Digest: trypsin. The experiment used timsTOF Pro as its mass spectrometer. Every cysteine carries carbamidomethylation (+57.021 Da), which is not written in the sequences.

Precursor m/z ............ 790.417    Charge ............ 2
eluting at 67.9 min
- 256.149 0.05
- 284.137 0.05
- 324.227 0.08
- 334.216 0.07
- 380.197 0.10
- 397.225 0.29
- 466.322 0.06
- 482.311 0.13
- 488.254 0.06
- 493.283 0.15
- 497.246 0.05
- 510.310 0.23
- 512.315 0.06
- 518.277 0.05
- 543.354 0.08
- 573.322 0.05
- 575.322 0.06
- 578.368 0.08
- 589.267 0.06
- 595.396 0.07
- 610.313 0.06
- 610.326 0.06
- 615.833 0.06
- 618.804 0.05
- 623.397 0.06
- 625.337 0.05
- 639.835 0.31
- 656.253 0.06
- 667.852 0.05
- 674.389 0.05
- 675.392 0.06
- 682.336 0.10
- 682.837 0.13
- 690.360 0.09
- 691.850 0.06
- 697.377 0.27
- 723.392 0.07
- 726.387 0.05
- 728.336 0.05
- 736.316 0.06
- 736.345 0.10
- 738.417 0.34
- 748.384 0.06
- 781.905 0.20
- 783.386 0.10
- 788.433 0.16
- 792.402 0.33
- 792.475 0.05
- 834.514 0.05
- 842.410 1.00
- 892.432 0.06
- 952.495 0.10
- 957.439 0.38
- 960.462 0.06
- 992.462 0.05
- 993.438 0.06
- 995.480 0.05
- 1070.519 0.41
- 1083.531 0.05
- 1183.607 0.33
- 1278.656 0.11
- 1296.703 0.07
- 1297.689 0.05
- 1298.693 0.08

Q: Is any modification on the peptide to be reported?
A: None.

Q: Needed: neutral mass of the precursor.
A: From (m/z − 1.00728) × 2 we get 1578.819 Da.

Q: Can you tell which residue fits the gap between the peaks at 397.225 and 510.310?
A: Gap of 113.085 observed, consistent with residue mass 113.084 for leucine or isoleucine (L/I).

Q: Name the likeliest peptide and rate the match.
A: WPLIIDPQEQANR
Assignment confidence: almost certain

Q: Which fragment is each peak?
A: 488.254: y_4, 842.410: y_7, 957.439: y_8, 1070.519: y_9, 1183.607: y_10, 1296.703: y_11, 697.377: y_12++, 284.137: b_2, 397.225: b_3, 510.310: b_4, 623.397: b_5, 738.417: b_6, 728.336: y_6-NH3, 1278.656: y_11-H2O, 639.835: y_11-H2O++, 256.149: a_2, 482.311: a_4, 595.396: a_5, 781.905: precursor-NH3++, 324.227: internal PLI

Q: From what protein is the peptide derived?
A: AAA+ ATPase domain-containing protein (EDS130_LOCUS22716, A0A814KBN1, Adineta ricciae), residues 3075 to 3087; it is shared, with other genes numbering 8.